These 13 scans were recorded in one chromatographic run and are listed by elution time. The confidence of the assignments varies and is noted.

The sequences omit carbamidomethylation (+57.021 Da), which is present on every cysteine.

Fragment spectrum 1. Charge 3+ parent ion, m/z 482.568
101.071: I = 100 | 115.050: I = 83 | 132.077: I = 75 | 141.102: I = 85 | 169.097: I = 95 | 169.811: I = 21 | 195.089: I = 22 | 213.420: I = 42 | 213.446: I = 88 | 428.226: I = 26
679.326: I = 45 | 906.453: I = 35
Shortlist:
#1 GGQPAEGGLGGHGHSK	90%
Molecular formula: C59H92N22O21
Interpreted peaks:
101.071: I = 100 = Imm-Q | 115.050: I = 83 = b2 | 132.077: I = 75 = ? | 141.102: I = 85 = ? | 169.097: I = 95 = ? | 169.811: I = 21 = ? | 195.089: I = 22 = ? | 213.420: I = 42 = ? | 213.446: I = 88 = ? | 428.226: I = 26 = y4
679.326: I = 45 = y7 | 906.453: I = 35 = y10

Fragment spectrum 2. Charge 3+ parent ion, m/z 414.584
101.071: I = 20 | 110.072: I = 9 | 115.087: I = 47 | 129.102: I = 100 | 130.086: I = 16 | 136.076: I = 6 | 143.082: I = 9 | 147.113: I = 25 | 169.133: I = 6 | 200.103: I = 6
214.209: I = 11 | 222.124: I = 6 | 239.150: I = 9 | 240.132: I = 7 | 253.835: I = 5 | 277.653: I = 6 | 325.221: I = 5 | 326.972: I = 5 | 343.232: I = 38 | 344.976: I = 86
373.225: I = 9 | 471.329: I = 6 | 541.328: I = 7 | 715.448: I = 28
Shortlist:
#1 AAQQKPFKPVK	95%
Molecular formula: C58H96N16O14
Interpreted peaks:
101.071: I = 20 = Imm-Q | 110.072: I = 9 = ? | 115.087: I = 47 = a2 | 129.102: I = 100 = y1-18 | 130.086: I = 16 = y1-17 | 136.076: I = 6 = ? | 143.082: I = 9 = b2 | 147.113: I = 25 = y1 | 169.133: I = 6 = ? | 200.103: I = 6 = ?
214.209: I = 11 = ? | 222.124: I = 6 = ? | 239.150: I = 9 = ? | 240.132: I = 7 = ? | 253.835: I = 5 = ? | 277.653: I = 6 = ? | 325.221: I = 5 = y3-18 | 326.972: I = 5 = ? | 343.232: I = 38 = y3 | 344.976: I = 86 = ?
373.225: I = 9 = int(KPF) | 471.329: I = 6 = y4 | 541.328: I = 7 = ? | 715.448: I = 28 = y6

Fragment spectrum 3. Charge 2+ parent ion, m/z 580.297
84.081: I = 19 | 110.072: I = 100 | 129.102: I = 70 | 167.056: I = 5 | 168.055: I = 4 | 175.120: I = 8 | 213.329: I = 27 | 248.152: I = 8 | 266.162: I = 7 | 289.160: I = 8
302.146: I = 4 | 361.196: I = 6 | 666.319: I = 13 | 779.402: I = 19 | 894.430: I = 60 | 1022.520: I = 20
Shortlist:
#1 KHVCAKM[Oxidation]NR	55%
Interpreted peaks:
84.081: I = 19 = Imm-K-17 | 110.072: I = 100 = Imm-H | 129.102: I = 70 = ? | 167.056: I = 5 = ? | 168.055: I = 4 = ? | 175.120: I = 8 = y1 | 213.329: I = 27 = ? | 248.152: I = 8 = b2-18 | 266.162: I = 7 = b2 | 289.160: I = 8 = y2
302.146: I = 4 = ? | 361.196: I = 6 = ? | 666.319: I = 13 = ? | 779.402: I = 19 = ? | 894.430: I = 60 = y7 | 1022.520: I = 20 = ?

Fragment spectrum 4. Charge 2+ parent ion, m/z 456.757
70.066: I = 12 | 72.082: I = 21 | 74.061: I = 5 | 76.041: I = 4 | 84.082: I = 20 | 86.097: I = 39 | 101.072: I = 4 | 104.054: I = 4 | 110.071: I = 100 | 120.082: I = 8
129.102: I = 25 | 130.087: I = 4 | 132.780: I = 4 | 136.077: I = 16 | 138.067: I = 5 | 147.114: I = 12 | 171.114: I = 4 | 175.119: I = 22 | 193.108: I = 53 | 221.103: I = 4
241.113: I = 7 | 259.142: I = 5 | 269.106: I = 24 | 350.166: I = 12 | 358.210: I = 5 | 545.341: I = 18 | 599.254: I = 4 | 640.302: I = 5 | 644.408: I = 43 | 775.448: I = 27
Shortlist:
#1 HMVAVVTR	90%
Molecular formula: C39H69N13O10S
Interpreted peaks:
70.066: I = 12 = ? | 72.082: I = 21 = Imm-V | 74.061: I = 5 = Imm-T | 76.041: I = 4 = ? | 84.082: I = 20 = ? | 86.097: I = 39 = ? | 101.072: I = 4 = ? | 104.054: I = 4 = Imm-M | 110.071: I = 100 = Imm-H | 120.082: I = 8 = ?
129.102: I = 25 = ? | 130.087: I = 4 = ? | 132.780: I = 4 = ? | 136.077: I = 16 = ? | 138.067: I = 5 = ? | 147.114: I = 12 = ? | 171.114: I = 4 = int(VA) | 175.119: I = 22 = y1 | 193.108: I = 53 = ? | 221.103: I = 4 = ?
241.113: I = 7 = a2 | 259.142: I = 5 = y2-17 | 269.106: I = 24 = b2 | 350.166: I = 12 = b3-18 | 358.210: I = 5 = y3-17 | 545.341: I = 18 = y5 | 599.254: I = 4 = ? | 640.302: I = 5 = ? | 644.408: I = 43 = y6 | 775.448: I = 27 = y7

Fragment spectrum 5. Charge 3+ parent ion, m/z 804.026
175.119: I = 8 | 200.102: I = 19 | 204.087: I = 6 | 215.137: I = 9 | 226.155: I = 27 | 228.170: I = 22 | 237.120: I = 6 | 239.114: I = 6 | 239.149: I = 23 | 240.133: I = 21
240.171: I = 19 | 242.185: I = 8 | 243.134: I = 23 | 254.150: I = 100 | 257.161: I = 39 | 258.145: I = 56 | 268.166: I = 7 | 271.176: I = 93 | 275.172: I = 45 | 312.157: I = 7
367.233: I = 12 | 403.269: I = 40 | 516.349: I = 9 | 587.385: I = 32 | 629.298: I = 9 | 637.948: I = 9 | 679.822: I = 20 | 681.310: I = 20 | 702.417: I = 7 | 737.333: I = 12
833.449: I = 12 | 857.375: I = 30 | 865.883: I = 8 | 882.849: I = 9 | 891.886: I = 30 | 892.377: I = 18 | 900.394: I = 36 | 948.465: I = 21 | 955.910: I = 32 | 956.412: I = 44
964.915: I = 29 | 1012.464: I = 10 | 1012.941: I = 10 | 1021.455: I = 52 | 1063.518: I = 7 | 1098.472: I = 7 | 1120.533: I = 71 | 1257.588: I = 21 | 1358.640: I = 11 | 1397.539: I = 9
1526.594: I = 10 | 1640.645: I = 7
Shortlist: unidentified

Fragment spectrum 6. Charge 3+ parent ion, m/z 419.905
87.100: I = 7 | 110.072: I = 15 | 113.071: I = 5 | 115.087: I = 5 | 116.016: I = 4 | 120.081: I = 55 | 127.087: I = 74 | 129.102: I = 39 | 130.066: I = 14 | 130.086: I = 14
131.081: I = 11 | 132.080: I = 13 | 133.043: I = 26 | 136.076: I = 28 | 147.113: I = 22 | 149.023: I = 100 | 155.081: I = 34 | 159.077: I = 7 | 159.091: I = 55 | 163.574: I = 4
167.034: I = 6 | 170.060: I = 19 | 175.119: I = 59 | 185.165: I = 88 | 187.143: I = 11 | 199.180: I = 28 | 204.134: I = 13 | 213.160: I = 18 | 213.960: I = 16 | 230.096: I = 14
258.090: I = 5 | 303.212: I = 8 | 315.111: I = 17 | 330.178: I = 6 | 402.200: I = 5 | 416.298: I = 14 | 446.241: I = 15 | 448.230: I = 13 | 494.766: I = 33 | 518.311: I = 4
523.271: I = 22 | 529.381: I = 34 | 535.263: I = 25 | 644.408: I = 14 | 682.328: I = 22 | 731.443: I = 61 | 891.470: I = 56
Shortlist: no confident match

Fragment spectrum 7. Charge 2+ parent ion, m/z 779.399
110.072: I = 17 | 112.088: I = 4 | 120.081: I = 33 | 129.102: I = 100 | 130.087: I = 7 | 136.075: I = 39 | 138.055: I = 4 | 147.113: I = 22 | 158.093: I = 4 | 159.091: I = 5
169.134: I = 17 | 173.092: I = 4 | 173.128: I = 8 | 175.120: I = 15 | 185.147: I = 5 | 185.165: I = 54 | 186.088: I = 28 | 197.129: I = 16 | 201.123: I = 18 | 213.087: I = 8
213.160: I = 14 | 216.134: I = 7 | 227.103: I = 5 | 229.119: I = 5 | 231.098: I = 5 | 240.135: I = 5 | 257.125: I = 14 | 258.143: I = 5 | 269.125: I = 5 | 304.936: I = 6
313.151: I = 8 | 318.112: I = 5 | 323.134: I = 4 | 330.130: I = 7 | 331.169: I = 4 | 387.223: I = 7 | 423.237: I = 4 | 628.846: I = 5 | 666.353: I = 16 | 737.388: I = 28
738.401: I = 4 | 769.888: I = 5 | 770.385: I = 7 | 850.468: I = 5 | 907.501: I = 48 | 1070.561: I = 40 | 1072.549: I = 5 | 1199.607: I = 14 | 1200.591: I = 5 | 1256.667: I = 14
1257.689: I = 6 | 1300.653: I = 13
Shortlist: unknown
A peptide near this m/z would explain some peaks: ANATEYGLASGVFTR, 2+, precursor 778.89. Ions: 175.120 [y1], 186.088 [b2], 257.125 [b3], 423.237 [y3], 666.353 [y6], 907.501 [y9], 1070.561 [y10], 1199.607 [y11], 1300.653 [y12]

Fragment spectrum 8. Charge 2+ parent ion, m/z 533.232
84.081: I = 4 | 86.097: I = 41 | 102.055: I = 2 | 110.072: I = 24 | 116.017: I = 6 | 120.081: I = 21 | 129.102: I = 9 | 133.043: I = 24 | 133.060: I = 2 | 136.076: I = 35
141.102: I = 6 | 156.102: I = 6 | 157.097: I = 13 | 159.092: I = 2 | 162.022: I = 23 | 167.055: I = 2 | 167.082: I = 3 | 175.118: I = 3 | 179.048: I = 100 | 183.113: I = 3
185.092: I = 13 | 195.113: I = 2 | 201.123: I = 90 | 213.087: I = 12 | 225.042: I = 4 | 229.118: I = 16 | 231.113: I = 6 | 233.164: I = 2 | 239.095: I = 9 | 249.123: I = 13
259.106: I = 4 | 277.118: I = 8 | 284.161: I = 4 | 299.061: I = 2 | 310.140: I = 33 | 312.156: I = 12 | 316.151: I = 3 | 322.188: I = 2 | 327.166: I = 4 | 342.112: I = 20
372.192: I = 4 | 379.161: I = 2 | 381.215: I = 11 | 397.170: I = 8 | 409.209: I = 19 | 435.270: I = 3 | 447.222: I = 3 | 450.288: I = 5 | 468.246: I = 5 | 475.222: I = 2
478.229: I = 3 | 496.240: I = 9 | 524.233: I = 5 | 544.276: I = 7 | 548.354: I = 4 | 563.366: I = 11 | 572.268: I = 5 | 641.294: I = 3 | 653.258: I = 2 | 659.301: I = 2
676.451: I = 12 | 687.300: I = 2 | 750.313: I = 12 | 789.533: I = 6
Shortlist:
#1 DISPPDVYC	55%
Interpreted peaks:
84.081: I = 4 = ? | 86.097: I = 41 = Imm-L/I | 102.055: I = 2 = ? | 110.072: I = 24 = ? | 116.017: I = 6 = ? | 120.081: I = 21 = ? | 129.102: I = 9 = ? | 133.043: I = 24 = Imm-C(cam) | 133.060: I = 2 = ? | 136.076: I = 35 = Imm-Y
141.102: I = 6 = ? | 156.102: I = 6 = ? | 157.097: I = 13 = int(SP-28) | 159.092: I = 2 = ? | 162.022: I = 23 = ? | 167.055: I = 2 = ? | 167.082: I = 3 = int(SP-18) | 175.118: I = 3 = ? | 179.048: I = 100 = y1 | 183.113: I = 3 = ?
185.092: I = 13 = int(SP) | 195.113: I = 2 = int(PP) | 201.123: I = 90 = a2 | 213.087: I = 12 = int(PD) | 225.042: I = 4 = ? | 229.118: I = 16 = b2 | 231.113: I = 6 = ? | 233.164: I = 2 = ? | 239.095: I = 9 = ? | 249.123: I = 13 = ?
259.106: I = 4 = ? | 277.118: I = 8 = ? | 284.161: I = 4 = ? | 299.061: I = 2 = ? | 310.140: I = 33 = int(PPD) | 312.156: I = 12 = int(PDV) | 316.151: I = 3 = b3 | 322.188: I = 2 = ? | 327.166: I = 4 = ? | 342.112: I = 20 = y2
372.192: I = 4 = ? | 379.161: I = 2 = ? | 381.215: I = 11 = ? | 397.170: I = 8 = int(SPPD) | 409.209: I = 19 = int(PPDV) | 435.270: I = 3 = ? | 447.222: I = 3 = ? | 450.288: I = 5 = ? | 468.246: I = 5 = ? | 475.222: I = 2 = int(PDVY)
478.229: I = 3 = ? | 496.240: I = 9 = ? | 524.233: I = 5 = ? | 544.276: I = 7 = ? | 548.354: I = 4 = ? | 563.366: I = 11 = ? | 572.268: I = 5 = int(PPDVY) | 641.294: I = 3 = ? | 653.258: I = 2 = y5 | 659.301: I = 2 = ?
676.451: I = 12 = ? | 687.300: I = 2 = ? | 750.313: I = 12 = y6 | 789.533: I = 6 = ?

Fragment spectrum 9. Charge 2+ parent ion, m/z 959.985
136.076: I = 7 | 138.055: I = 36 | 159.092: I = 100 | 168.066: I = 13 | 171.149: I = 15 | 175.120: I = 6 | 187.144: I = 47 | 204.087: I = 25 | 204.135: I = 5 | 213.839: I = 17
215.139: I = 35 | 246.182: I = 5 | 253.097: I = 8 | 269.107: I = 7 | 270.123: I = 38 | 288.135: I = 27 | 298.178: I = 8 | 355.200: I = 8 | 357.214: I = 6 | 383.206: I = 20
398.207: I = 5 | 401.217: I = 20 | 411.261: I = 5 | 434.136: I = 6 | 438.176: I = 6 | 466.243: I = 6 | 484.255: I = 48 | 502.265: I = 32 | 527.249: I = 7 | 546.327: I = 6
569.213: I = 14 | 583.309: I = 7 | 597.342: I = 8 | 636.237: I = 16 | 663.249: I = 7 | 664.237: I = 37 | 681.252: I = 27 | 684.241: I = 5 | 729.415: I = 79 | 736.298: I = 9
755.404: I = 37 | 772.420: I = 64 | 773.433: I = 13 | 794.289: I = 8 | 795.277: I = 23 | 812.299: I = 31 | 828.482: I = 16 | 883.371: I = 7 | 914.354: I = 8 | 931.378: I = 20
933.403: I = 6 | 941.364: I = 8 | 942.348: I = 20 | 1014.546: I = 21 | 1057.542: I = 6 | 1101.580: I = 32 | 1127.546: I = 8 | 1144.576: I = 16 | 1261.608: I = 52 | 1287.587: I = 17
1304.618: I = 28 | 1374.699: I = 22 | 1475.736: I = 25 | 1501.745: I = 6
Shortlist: unknown

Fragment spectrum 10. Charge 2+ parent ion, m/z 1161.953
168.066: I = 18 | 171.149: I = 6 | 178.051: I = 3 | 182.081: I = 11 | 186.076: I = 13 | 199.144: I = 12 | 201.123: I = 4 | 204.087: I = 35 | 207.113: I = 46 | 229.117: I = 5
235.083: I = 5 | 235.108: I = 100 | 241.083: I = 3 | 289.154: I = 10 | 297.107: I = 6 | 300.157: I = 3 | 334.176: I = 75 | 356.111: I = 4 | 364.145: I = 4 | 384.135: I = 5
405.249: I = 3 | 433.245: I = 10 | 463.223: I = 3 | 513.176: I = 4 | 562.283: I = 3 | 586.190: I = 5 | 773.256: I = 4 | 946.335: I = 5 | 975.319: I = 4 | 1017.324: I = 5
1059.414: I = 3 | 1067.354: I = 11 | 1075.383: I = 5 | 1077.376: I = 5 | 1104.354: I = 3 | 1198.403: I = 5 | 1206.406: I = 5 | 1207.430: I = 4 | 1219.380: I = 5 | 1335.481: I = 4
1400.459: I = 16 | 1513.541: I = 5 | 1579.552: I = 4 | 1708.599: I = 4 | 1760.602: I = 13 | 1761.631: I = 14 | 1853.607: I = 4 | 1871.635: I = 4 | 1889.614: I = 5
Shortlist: no confident match

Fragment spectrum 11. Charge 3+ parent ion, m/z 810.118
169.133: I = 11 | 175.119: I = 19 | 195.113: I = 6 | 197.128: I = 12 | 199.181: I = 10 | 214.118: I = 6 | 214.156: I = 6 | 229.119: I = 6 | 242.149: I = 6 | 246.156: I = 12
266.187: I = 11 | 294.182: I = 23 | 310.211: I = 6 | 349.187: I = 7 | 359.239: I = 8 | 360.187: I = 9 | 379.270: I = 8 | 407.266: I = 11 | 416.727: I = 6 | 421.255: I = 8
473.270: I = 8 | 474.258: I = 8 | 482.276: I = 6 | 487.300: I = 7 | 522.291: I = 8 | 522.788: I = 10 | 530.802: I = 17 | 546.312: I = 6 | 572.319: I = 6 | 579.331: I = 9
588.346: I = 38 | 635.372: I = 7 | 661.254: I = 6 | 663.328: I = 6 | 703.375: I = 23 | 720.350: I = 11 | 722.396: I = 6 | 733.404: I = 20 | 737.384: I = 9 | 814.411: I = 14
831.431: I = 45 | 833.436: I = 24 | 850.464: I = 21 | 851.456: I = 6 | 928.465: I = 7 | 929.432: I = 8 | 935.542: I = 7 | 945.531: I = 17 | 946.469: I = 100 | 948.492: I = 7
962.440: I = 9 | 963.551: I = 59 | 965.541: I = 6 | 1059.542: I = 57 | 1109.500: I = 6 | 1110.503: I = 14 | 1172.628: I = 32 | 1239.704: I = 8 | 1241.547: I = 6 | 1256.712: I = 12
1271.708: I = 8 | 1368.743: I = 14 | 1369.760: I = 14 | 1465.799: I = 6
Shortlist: no reliable match

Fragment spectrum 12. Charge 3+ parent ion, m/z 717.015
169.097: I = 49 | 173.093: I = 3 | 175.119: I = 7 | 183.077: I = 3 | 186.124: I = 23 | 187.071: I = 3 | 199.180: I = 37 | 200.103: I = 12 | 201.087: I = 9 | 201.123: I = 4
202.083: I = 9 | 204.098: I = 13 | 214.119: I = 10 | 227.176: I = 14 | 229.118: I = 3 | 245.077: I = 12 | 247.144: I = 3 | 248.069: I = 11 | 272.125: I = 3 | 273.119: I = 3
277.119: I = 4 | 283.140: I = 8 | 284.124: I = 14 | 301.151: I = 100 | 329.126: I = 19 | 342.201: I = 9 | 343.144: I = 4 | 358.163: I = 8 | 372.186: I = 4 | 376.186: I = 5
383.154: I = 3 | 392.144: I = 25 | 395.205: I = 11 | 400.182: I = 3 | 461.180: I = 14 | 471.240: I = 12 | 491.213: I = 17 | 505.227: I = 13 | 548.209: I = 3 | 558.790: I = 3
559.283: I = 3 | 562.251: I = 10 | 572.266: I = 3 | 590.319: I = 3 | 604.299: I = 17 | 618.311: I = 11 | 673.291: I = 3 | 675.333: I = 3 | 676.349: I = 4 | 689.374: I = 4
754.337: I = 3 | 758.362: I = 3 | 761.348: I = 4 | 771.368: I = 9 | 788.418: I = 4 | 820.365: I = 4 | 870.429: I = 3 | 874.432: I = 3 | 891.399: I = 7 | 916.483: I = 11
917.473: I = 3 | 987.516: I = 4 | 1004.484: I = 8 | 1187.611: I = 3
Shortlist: unassigned

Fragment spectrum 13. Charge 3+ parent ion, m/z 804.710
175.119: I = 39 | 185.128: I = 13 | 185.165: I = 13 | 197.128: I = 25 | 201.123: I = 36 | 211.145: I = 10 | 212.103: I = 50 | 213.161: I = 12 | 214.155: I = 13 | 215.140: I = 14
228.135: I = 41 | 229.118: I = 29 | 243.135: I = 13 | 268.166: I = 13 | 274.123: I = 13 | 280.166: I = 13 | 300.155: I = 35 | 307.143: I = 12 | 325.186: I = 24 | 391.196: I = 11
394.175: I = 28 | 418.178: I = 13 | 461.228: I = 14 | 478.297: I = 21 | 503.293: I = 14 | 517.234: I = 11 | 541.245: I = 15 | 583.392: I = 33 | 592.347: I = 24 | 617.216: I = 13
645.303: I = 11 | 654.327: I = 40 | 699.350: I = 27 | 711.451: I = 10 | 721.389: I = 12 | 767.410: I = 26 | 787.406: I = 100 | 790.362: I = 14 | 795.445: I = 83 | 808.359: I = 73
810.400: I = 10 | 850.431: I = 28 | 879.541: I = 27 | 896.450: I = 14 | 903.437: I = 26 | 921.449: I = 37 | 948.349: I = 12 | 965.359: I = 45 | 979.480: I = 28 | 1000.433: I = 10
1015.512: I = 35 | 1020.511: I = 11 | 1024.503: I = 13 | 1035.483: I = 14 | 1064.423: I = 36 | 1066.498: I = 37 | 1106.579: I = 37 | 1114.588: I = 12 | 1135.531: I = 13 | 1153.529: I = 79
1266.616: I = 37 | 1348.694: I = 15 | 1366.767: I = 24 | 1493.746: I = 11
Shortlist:
#1 CDHGFFSNVPNLQEILFSCK	99%
Molecular formula: C107H158N28O32S2
Interpreted peaks:
175.119: I = 39 = ? | 185.128: I = 13 = ? | 185.165: I = 13 = ? | 197.128: I = 25 = ? | 201.123: I = 36 = ? | 211.145: I = 10 = ? | 212.103: I = 50 = ? | 213.161: I = 12 = ? | 214.155: I = 13 = ? | 215.140: I = 14 = ?
228.135: I = 41 = ? | 229.118: I = 29 = ? | 243.135: I = 13 = ? | 268.166: I = 13 = ? | 274.123: I = 13 = ? | 280.166: I = 13 = ? | 300.155: I = 35 = ? | 307.143: I = 12 = y2 | 325.186: I = 24 = ? | 391.196: I = 11 = ?
394.175: I = 28 = y3 | 418.178: I = 13 = ? | 461.228: I = 14 = ? | 478.297: I = 21 = ? | 503.293: I = 14 = ? | 517.234: I = 11 = ? | 541.245: I = 15 = y4 | 583.392: I = 33 = ? | 592.347: I = 24 = ? | 617.216: I = 13 = b5
645.303: I = 11 = ? | 654.327: I = 40 = y5 | 699.350: I = 27 = ? | 711.451: I = 10 = ? | 721.389: I = 12 = ? | 767.410: I = 26 = y6 | 787.406: I = 100 = ? | 790.362: I = 14 = ? | 795.445: I = 83 = ? | 808.359: I = 73 = ?
810.400: I = 10 = ? | 850.431: I = 28 = ? | 879.541: I = 27 = ? | 896.450: I = 14 = y7 | 903.437: I = 26 = ? | 921.449: I = 37 = ? | 948.349: I = 12 = ? | 965.359: I = 45 = b8 | 979.480: I = 28 = ? | 1000.433: I = 10 = ?
1015.512: I = 35 = ? | 1020.511: I = 11 = ? | 1024.503: I = 13 = y8 | 1035.483: I = 14 = ? | 1064.423: I = 36 = b9 | 1066.498: I = 37 = ? | 1106.579: I = 37 = ? | 1114.588: I = 12 = ? | 1135.531: I = 13 = ? | 1153.529: I = 79 = ?
1266.616: I = 37 = ? | 1348.694: I = 15 = y11 | 1366.767: I = 24 = ? | 1493.746: I = 11 = ?

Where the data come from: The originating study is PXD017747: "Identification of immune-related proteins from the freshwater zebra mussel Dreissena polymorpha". Taxon: Dreissena polymorpha. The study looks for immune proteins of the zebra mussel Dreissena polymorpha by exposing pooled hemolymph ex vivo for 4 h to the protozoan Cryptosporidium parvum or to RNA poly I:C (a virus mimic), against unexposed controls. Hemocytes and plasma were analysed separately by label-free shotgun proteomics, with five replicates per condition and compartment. Enzymatic digestion was performed using trypsin. These spectra were measured on Q Exactive HF.